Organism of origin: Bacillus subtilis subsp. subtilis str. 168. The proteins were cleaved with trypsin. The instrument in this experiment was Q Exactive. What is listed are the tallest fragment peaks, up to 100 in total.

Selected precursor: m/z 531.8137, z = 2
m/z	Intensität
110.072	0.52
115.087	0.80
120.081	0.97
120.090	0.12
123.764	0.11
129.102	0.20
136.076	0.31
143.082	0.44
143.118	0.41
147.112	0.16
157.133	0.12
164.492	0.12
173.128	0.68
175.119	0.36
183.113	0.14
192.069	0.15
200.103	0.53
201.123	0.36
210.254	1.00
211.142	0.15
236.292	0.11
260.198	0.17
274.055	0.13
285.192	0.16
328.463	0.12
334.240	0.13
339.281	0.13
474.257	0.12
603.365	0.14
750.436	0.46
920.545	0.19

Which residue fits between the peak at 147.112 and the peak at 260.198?
That is a gap of 113.086, so it matches leucine or isoleucine (L/I) (residue mass 113.084).

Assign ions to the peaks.
147.112 -> y1+ | 260.198 -> y2+ | 603.365 -> y5+ | 750.436 -> y6+ | 920.545 -> y8+ | 143.082 -> b2+ | 200.103 -> b3+ | 129.102 -> y1-H2O+ | 115.087 -> a2+ | 120.081 -> Imm-F

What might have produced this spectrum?
1. AAGLFTIELK - confident, 99%

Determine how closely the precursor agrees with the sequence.
Referenced to the computed m/z of 531.8133, the error is +0.7 ppm.

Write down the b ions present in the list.
b2 and b3.

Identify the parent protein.
Penicillin-binding protein 1F (pbpF, P38050), residues 633 to 642.